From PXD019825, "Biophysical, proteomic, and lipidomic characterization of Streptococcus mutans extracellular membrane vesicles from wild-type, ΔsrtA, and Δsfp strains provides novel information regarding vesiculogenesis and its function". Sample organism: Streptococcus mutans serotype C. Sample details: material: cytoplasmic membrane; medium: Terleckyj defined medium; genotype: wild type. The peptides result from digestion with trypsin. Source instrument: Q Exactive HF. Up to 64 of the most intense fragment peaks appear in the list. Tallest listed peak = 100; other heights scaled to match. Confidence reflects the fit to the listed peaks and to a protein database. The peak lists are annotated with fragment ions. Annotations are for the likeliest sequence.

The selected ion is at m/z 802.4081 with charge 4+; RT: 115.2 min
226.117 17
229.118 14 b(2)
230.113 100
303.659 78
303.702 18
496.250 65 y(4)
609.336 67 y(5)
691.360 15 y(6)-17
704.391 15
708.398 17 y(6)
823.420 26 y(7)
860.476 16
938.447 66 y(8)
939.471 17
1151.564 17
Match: VEENTTEMPVDITNRDVILVDDVLYTGR (0.60)
Measured neutral mass: 3205.603 Da